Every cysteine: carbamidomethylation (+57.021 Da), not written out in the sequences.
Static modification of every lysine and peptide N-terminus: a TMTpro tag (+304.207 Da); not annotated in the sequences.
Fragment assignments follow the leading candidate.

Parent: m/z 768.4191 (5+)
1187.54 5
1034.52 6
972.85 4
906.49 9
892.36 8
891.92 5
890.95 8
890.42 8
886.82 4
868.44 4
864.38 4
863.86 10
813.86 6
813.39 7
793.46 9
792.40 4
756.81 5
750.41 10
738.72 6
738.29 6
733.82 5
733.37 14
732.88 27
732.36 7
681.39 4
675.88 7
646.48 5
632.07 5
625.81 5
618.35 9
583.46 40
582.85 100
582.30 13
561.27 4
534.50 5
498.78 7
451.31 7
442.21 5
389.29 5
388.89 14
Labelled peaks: 582.85 y5++ | 733.37 y8++ | 863.86 b12++ | 793.46 b4 | 618.35 a3 or y6++ | 906.49 b5 | 890.42 b13-H2O++ | 451.31 y1 | 675.88 y7++ | 498.78 y3++ | 1034.52 b6 | 534.50 y4++ | 1187.54 b19++ | 646.48 b3 | 868.44 y11++
Rank 1: IVEFLQSFDEITAM[Oxidation]TGDGVNDAPALKK
Match confidence: 0.99
Also possible: none close
Modifications: oxidation on M14; Elemental formula: C153[13C]21H280N34[15N]6O53S; Precursor mass error: -2.6 ppm; Backbone bonds with an ion: 12 of 26; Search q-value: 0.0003; Observed mass: 3837.059 Da

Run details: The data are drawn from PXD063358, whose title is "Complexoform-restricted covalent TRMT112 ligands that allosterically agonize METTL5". The sample derives from Homo sapiens. Recorded for this sample: strain: Ramos; material: cells; extract: streptavidin enrichment of probe-labelled proteins (protein-directed ABPP); method: TMT multiplex, MS3, Orbitrap; multiplexed conditions: DMSO or competitors FWG-1A, FWG-1B, FWG-2A, FWG-2B (50 µM, 3 h) followed by alkyne probes FWG-3A, FWG-3B, FWG-4A, FWG-4B (10 µM, 1 h); fraction: 09. Digestion enzyme: trypsin. Fragmentation: CID. Low-resolution MS/MS; allow 0.5 m/z on fragment masses.